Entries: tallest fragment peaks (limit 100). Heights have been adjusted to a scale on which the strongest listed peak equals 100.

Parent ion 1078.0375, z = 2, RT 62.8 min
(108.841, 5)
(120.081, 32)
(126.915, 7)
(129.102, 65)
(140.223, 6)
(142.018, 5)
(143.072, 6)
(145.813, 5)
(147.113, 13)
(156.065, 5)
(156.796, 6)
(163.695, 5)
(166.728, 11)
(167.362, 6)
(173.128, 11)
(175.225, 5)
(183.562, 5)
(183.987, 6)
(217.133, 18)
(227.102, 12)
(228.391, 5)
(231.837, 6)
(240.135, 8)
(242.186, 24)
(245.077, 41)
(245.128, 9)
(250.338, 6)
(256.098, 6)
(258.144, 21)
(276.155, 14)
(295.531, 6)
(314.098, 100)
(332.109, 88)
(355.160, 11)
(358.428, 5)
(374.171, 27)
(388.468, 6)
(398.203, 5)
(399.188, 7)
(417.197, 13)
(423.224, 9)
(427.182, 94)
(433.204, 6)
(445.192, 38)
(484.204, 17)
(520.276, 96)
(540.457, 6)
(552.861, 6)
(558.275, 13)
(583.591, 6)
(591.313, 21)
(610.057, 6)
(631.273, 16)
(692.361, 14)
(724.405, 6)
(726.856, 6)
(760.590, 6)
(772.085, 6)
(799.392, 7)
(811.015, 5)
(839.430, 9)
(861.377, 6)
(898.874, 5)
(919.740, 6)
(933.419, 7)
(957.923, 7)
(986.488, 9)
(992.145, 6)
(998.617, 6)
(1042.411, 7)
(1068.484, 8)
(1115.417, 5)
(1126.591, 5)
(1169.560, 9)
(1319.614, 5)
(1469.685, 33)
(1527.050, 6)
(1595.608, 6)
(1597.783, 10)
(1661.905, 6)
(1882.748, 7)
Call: DESIIKPEQEFFTAPFEK
Match confidence: confident, 99%
Close rivals: nothing close
Modifications: none; Error: +3.9 ppm; Share of listed intensity explained: 74%; From protein: Anoctamin-6 (ANO6, Q4KMQ2); Location: 171-188; Precursor neutral mass: 2154.060 Da; Residues whose order the peaks leave open: D1-E2, P7-E10
Marked peaks:
y1	147.113
y2	276.155
y3	423.224
y4	520.276
y5	591.313
y6	692.361
y7	839.430
y8	986.488
y12	1469.685
y13	1597.783
y13²⁺	799.392
b2	245.077
b3	332.109
b4	445.192
b5	558.275
b10	1169.560
y1-H2O	129.102
y2-H2O	258.144
b3-H2O	314.098
b4-H2O	427.182
a4	417.197
int PF-CO	217.133
int PE	227.102
int IK	242.186
int PF	245.128
int PEQ	355.160
int PFE	374.171
int PEQE	484.204
int PEQEF	631.273
Imm-F	120.081

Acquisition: Sample organism: Homo sapiens. Experimental condition: clinical group: histologically normal; time: adult; material: lung; extract: basic reversed-phase peptide fractionation; method: basic reversed-phase fractionation, LTQ Orbitrap Velos; fraction: 11. MS2 fragmentation method: HCD.